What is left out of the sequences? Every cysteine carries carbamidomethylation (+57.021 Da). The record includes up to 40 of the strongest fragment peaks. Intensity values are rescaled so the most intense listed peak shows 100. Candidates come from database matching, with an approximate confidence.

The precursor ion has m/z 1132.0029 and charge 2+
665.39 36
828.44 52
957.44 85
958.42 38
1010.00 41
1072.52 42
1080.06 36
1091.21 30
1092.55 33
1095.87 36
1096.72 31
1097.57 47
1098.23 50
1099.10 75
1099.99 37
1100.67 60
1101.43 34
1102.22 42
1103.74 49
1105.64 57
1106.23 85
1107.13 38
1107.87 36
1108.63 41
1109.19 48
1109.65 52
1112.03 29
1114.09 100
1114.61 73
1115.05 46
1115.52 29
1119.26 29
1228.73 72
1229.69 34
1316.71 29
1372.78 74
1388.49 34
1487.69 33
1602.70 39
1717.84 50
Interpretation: MISDVDDDESGTIGYEEFLK
How sure: probable
Mods: none
Molecular formula: C97H147N21O39S
Error: +1.2 ppm
Matched intensity: 17%
Cleavages seen: 7 of 19
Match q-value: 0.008
Observed mass: 2261.991 Da
Order taken from the database: M1-I2, S3-V5, E9-G14, E16-K20
Fragment assignments:
- y12, 1372.78
- y6, 828.44
- y15, 1717.84
- y18^2, 1010.00
- y14, 1602.70
- y5, 665.39
- y13, 1487.69

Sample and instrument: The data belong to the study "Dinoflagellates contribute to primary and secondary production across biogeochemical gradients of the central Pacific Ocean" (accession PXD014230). Conditions of this sample: organism: marine plankton community; material: particulate biomass on filter; setting: 600 m depth; station: 5. Protease: trypsin. For these measurements the instrument was Orbitrap Fusion. MS2 resolution: low (0.5 m/z tolerance).